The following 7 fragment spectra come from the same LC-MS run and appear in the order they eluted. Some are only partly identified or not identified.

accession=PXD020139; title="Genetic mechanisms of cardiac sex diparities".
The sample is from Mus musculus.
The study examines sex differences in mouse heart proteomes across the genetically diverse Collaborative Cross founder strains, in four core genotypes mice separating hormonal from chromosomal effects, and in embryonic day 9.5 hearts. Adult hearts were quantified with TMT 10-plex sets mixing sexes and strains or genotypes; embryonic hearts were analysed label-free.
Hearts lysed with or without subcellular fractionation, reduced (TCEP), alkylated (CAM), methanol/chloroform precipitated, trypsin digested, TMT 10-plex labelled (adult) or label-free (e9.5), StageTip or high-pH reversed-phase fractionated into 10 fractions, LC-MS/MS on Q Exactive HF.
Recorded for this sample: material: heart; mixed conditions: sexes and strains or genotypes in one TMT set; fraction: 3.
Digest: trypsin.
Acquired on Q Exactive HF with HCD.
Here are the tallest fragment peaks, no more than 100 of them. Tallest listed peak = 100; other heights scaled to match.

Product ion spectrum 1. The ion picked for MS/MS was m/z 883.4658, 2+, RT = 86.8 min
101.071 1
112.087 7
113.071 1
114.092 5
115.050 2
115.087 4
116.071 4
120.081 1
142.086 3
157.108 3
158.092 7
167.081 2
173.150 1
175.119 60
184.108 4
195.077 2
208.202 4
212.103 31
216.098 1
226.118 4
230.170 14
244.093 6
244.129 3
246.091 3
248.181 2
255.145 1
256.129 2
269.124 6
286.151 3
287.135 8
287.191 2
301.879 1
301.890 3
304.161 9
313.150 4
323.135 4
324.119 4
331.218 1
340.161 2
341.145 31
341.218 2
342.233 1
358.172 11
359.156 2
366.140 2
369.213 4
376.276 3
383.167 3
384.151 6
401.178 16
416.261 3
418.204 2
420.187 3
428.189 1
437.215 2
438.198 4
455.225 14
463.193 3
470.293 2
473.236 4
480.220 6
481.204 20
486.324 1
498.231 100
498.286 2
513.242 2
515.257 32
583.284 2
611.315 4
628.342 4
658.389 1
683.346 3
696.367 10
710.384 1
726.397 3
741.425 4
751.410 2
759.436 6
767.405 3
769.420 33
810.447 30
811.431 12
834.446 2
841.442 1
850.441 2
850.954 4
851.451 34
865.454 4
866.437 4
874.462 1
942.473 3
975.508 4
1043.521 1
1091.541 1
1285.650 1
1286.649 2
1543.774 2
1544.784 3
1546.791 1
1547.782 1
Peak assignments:
* 101.07 = imm. Q
* 112.09 = imm. R-NH3
* 157.11 = y1-H2O
* 158.09 = y1-NH3
* 175.12 = y1
* 230.17 = cleaved tag
* 286.15 = y2-NH3
* 287.19 = b1
* 416.26 = y3
* 498.29 = b3-CH4SO
* 658.39 = y5
* 726.40 = b5-CH4SO
* 741.43 = y6-H2O
* 759.44 = y6
* 850.95 = precursor-CH4SO^2+
* 851.45 = precursor-CH4SO^2+ iso1
* 874.46 = y7
* 942.47 = b7-CH4SO
* 975.51 = y8
* 1043.52 = b8-CH4SO
* 1285.65 = b10-CH4SO
* 1286.65 = b10-CH4SO iso1
Possible peptides:
1. [+229.1629]-GM[+15.9949]QIDTDTLEIQR at M+1, 0.65

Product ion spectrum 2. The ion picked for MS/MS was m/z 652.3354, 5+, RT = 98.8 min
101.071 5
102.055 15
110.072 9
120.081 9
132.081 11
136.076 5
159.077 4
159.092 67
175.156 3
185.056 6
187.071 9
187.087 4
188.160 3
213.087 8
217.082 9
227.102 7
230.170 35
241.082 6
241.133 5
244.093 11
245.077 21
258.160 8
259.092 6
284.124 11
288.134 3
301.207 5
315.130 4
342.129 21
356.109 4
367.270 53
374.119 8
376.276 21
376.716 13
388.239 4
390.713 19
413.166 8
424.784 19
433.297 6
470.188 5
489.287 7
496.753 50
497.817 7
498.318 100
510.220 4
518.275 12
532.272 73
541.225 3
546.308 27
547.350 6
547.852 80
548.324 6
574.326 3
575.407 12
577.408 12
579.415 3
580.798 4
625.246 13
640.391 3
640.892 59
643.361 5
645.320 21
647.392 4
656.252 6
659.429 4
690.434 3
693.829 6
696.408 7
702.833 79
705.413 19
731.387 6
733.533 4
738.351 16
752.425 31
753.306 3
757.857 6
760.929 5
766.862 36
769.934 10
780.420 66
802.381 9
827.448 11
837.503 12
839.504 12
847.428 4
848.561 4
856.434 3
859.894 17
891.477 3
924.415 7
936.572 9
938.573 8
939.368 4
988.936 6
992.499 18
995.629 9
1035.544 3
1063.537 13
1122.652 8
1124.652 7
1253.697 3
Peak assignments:
* 102.06 = imm. E
* 110.07 = imm. H
* 120.08 = imm. F
* 159.08 = internal-TG
* 159.09 = imm. W
* 187.07 = internal-DA
* 213.09 = internal-PD
* 217.08 = internal-ED-CO
* 227.10 = internal-PE
* 230.17 = cleaved tag
* 241.08 = internal-EE-H2O
* 244.09 = internal-DAG
* 245.08 = internal-ED
* 259.09 = internal-EE
* 284.12 = internal-PDA
* 301.21 = b1
* 315.13 = internal-DAGA
* 342.13 = internal-PED
* 356.11 = internal-DEE-H2O
* 367.27 = y2^2+
* 374.12 = internal-DEE
* 376.28 = y1
* 388.24 = b2
* 390.71 = b6^2+
* 413.17 = internal-DAPE
* 424.78 = y3^2+
* 470.19 = internal-PEDAG
* 489.29 = b3
* 496.75 = b8^2+
* 498.32 = y4^2+
* 510.22 = internal-PDAPE
* 532.27 = b9^2+
* 541.23 = internal-PEDAGA
* 546.31 = b4
* 547.85 = y5^2+
* 580.80 = b10^2+
* 625.25 = internal-PDAPED
* 640.89 = y6^2+
* 643.36 = b5
* 645.32 = b11^2+
* 693.83 = b12-H2O^2+
* 696.41 = y7-H2O^2+
* 702.83 = b12^2+
* 705.41 = y7^2+
* 733.53 = y2
* 738.35 = b13^2+
* 752.43 = a6
* 757.86 = b14-H2O^2+
* 760.93 = y8-H2O^2+
* 766.86 = b14^2+
* 769.93 = y8^2+
* 780.42 = b6
* 802.38 = b15^2+
* 827.45 = y9^2+
* 848.56 = y3
* 859.89 = b16^2+
* 891.48 = y11^2+
* 924.42 = b17^2+
* 988.94 = b18^2+
* 992.50 = b8
* 995.63 = y4
* 1035.54 = a9
* 1063.54 = b9
Possible peptides:
1. [+229.1629]-ASTGPHPDAPEDAGADEEWVFDK[+229.1629]K[+229.1629] at M+1, 0.99

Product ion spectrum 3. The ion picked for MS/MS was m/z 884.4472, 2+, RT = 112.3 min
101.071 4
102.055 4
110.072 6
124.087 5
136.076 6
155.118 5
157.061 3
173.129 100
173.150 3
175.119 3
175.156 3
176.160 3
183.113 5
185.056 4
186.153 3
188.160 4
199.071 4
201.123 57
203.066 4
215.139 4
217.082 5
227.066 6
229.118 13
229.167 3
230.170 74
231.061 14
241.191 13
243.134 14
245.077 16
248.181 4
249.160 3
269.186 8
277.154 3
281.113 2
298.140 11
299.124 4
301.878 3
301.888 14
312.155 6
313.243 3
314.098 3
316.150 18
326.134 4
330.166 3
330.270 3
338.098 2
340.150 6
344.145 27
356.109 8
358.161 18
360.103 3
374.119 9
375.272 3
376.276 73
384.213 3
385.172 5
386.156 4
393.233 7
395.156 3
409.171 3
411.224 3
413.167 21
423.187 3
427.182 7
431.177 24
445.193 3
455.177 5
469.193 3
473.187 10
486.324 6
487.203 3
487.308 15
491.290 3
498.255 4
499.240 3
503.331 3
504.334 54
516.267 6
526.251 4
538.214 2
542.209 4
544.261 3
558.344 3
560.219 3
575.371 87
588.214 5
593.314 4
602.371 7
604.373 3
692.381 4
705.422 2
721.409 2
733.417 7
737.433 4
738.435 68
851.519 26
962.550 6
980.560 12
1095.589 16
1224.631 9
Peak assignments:
* 101.07 = imm. Q
* 102.06 = imm. E
* 136.08 = imm. Y
* 173.13 = a2
* 183.11 = b2-H2O
* 201.12 = b2
* 203.07 = internal-DD-CO
* 215.14 = internal-LE-CO
* 217.08 = internal-ED-CO
* 227.07 = internal-ED-H2O
* 229.12 = internal-ID
* 230.17 = cleaved tag
* 231.06 = internal-DD
* 243.13 = internal-LE
* 245.08 = internal-ED
* 249.16 = internal-LY-CO
* 277.15 = internal-LY
* 298.14 = b3-H2O
* 316.15 = b3
* 340.15 = internal-DLE-H2O
* 344.15 = internal-IDD
* 356.11 = internal-EDE-H2O
* 358.16 = internal-DLE
* 374.12 = internal-EDE
* 376.28 = y1
* 413.17 = b4-H2O
* 431.18 = b4
* 473.19 = internal-DDLE
* 486.32 = y2-H2O
* 487.20 = internal-LEDE
* 487.31 = y2-NH3
* 504.33 = y2
* 516.27 = a5
* 526.25 = b5-H2O
* 544.26 = b5
* 558.34 = y3-NH3
* 575.37 = y3
* 721.41 = y4-NH3
* 738.44 = y4
* 851.52 = y5
* 962.55 = y6-H2O
* 980.56 = y6
* 1095.59 = y7
* 1224.63 = y8
Possible peptides:
1. SIDDLEDELYAQK[+229.1629], 0.99

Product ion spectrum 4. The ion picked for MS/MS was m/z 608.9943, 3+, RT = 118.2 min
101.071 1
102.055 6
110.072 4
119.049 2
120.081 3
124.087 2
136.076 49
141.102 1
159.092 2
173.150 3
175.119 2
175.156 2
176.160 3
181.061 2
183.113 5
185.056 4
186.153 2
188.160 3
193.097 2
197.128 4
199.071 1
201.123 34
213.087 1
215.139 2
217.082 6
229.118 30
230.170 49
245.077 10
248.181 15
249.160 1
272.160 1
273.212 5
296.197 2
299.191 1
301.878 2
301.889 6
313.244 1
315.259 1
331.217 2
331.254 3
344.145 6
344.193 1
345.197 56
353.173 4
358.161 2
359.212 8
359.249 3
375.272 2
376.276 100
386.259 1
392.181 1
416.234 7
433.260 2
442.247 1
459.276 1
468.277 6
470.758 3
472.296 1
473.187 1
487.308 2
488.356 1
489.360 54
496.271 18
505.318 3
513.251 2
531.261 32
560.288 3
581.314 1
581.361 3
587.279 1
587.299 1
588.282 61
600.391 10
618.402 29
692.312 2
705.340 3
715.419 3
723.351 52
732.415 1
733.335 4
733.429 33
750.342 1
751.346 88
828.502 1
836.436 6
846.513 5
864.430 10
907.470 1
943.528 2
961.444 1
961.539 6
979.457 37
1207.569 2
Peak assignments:
* 102.06 = imm. E
* 136.08 = imm. Y
* 201.12 = internal-ID-CO
* 217.08 = internal-DE-CO
* 229.12 = internal-ID
* 230.17 = cleaved tag
* 245.08 = internal-DE
* 344.15 = internal-DLD
* 345.20 = b1
* 358.16 = internal-LDE
* 359.25 = y1-NH3
* 376.28 = y1
* 392.18 = internal-YID
* 416.23 = b2
* 473.19 = internal-DLDE
* 489.36 = y2
* 513.25 = b3-H2O
* 531.26 = b3
* 560.29 = a4
* 588.28 = b4
* 600.39 = y3-H2O
* 618.40 = y3
* 715.42 = y4-H2O
* 723.35 = a5
* 733.34 = b5-H2O
* 733.43 = y4
* 751.35 = b5
* 828.50 = y5-H2O
* 836.44 = a6
* 846.51 = y5
* 864.43 = b6
* 943.53 = y6-H2O
* 961.44 = b7-H2O
* 961.54 = y6
* 979.46 = b7
* 1207.57 = b9
Possible peptides:
1. [+229.1629]-N[+0.9840]ADGYIDLDELK[+229.1629], 0.99

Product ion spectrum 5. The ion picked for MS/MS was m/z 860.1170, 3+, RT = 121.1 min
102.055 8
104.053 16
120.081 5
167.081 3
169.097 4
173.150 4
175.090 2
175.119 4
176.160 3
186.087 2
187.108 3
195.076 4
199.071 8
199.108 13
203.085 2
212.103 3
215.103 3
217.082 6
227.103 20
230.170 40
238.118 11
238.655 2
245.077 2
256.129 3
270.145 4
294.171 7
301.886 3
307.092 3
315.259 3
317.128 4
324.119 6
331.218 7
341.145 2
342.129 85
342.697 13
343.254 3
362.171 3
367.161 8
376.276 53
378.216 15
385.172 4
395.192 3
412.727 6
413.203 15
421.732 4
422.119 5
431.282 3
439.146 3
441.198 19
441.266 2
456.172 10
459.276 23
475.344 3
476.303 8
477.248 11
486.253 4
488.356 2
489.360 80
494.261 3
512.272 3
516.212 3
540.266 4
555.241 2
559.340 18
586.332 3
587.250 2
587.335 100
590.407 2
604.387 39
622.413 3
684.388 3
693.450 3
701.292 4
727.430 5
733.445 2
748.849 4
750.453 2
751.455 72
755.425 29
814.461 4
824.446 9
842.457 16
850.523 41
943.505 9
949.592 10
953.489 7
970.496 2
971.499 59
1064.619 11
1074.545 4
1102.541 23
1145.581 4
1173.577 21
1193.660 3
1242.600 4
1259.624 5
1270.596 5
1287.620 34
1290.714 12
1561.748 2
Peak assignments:
* 102.06 = imm. E
* 104.05 = imm. M
* 120.08 = imm. F
* 169.10 = internal-PA
* 175.09 = internal-MA-CO
* 186.09 = internal-AN
* 187.11 = internal-DV-CO
* 199.07 = internal-SE-H2O
* 199.11 = internal-PE-CO
* 203.09 = internal-MA
* 212.10 = internal-NP
* 215.10 = internal-DV
* 217.08 = internal-SE
* 227.10 = internal-PE
* 230.17 = cleaved tag
* 238.12 = internal-PAS-H2O
* 245.08 = internal-ED
* 256.13 = internal-PAS
* 317.13 = internal-MAN
* 324.12 = internal-PED-H2O
* 331.22 = b1
* 341.15 = internal-NPE
* 342.13 = internal-PED
* 362.17 = internal-VFD
* 376.28 = y1
* 385.17 = internal-PASE
* 431.28 = a2
* 441.20 = internal-PEDV
* 441.27 = b2-H2O
* 456.17 = internal-NPED
* 459.28 = b2
* 489.36 = y2
* 516.21 = internal-PASEM
* 540.27 = internal-PEDVV
* 559.34 = a3
* 587.25 = internal-PASEMA
* 587.34 = b3
* 604.39 = y3
* 684.39 = b4
* 727.43 = a5
* 733.45 = y4-H2O
* 751.46 = y4
* 755.43 = b5
* 814.46 = a6
* 824.45 = b6-H2O
* 842.46 = b6
* 850.52 = y5
* 943.51 = a7
* 949.59 = y6
* 953.49 = b7-H2O
* 971.50 = b7
* 1064.62 = y7
* 1074.55 = a8
* 1102.54 = b8
* 1145.58 = a9
* 1173.58 = b9
* 1193.66 = y8
* 1259.62 = a10
* 1270.60 = b10-NH3
* 1287.62 = b10
* 1290.71 = y9
Possible peptides:
1. [+229.1629]-TQQPASEMANPEDVVFDLK[+229.1629] at M+1, 0.99

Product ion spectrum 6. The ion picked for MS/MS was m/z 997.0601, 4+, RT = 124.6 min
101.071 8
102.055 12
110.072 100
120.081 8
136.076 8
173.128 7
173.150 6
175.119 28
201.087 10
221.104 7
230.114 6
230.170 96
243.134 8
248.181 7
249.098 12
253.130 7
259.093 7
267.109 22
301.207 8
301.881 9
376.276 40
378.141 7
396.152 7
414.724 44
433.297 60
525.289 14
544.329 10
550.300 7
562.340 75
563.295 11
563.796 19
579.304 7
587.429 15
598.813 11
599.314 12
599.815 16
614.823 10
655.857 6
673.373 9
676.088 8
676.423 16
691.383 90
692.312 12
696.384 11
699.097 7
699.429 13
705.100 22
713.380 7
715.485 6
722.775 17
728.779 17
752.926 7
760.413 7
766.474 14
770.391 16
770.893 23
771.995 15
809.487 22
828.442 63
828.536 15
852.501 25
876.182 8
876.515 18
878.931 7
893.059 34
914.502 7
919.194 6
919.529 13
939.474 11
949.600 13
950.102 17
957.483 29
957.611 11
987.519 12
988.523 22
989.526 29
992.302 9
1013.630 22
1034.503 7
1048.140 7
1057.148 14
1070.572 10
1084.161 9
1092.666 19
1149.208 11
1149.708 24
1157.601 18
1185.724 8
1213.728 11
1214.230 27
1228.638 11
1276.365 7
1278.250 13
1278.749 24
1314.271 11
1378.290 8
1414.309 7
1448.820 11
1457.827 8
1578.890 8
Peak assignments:
* 101.07 = imm. Q
* 102.06 = imm. E
* 110.07 = imm. H
* 201.09 = internal-EA
* 230.17 = cleaved tag
* 243.13 = internal-LE
* 249.10 = internal-EH-H2O
* 259.09 = internal-EE
* 267.11 = internal-EH
* 376.28 = y1
* 378.14 = internal-EHE-H2O
* 396.15 = internal-EHE
* 414.72 = y5^2+
* 433.30 = y2
* 544.33 = y3-H2O
* 562.34 = y3
* 579.30 = y8^2+
* 587.43 = b1
* 614.82 = y9^2+
* 673.37 = y4-H2O
* 676.09 = b11^3+
* 676.42 = b11^3+ iso1
* 691.38 = y4
* 705.10 = b12^3+
* 715.49 = b2
* 728.78 = b13^3+
* 766.47 = b14^3+
* 772.00 = b7^2+
* 809.49 = b15^3+
* 828.44 = y5
* 828.54 = b8^2+
* 852.50 = b16^3+
* 876.18 = b17^3+
* 876.52 = b17^3+ iso1
* 893.06 = b9^2+
* 919.19 = b18^3+
* 919.53 = b18^3+ iso1
* 939.47 = y6-H2O
* 949.60 = b10^2+
* 950.10 = b10^2+ iso1
* 957.48 = y6
* 957.61 = b4
* 992.30 = precursor-NH3^4+
* 1013.63 = b11^2+
* 1034.50 = y17-H2O^2+
* 1048.14 = b12-H2O^2+
* 1057.15 = b12^2+
* 1070.57 = y7
* 1084.16 = b13-NH3^2+
* 1092.67 = b13^2+
* 1149.21 = b14^2+
* 1149.71 = b14^2+ iso1
* 1157.60 = y8
* 1185.72 = b6
* 1213.73 = b15^2+
* 1214.23 = b15^2+ iso1
* 1228.64 = y9
* 1278.25 = b16^2+
* 1278.75 = b16^2+ iso1
* 1378.29 = b18^2+
* 1448.82 = b20-NH3^2+
Possible peptides:
1. [+229.1629]-K[+229.1629]QLEVEK[+229.1629]LELQSALEEAEASLEHEEGK[+229.1629] at M+2, 0.99

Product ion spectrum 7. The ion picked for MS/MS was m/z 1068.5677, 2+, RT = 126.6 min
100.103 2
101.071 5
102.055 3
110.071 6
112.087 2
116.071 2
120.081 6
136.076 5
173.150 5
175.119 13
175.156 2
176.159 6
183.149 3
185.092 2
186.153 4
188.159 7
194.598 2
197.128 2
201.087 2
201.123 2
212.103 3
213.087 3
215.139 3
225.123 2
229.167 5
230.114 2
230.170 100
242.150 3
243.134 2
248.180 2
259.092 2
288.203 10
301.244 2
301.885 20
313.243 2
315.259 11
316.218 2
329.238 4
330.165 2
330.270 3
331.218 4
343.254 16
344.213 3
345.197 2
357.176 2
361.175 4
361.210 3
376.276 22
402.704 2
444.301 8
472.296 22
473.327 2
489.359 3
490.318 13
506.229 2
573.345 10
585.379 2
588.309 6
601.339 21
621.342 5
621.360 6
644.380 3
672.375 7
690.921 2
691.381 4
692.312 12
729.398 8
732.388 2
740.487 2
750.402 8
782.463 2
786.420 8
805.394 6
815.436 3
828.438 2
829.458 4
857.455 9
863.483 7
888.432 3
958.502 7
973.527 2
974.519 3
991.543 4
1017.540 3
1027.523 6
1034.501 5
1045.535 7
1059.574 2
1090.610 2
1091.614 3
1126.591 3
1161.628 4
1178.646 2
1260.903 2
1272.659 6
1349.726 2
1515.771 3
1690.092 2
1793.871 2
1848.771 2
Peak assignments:
* 101.07 = imm. Q
* 102.06 = imm. E
* 212.10 = internal-GAT-H2O
* 230.11 = internal-GAT
* 230.17 = cleaved tag
* 315.26 = a1
* 343.25 = b1
* 376.28 = y1
* 444.30 = a2
* 472.30 = b2
* 490.32 = y2
* 573.35 = a3
* 601.34 = b3
* 621.36 = y3
* 644.38 = a4
* 672.38 = b4
* 729.40 = b5
* 732.39 = y12^2+
* 750.40 = y4
* 786.42 = b6
* 829.46 = a7
* 857.46 = b7
* 863.48 = y5
* 888.43 = y15-NH3^2+
* 958.50 = b8
* 973.53 = y6-H2O
* 974.52 = y6-NH3
* 991.54 = y6
* 1017.54 = a9
* 1027.52 = b9-H2O
* 1045.54 = b9
* 1090.61 = y7
* 1091.61 = y7 iso1
* 1126.59 = b10-H2O
* 1272.66 = b11
* 1349.73 = y10
Possible peptides:
1. [+229.1629]-LEEAGGATSVQIEMNK[+229.1629] at M+1, 0.65
2. [+229.1629]-LEEAGGATSVQ[+0.9840]IEMNK[+229.1629], 0.15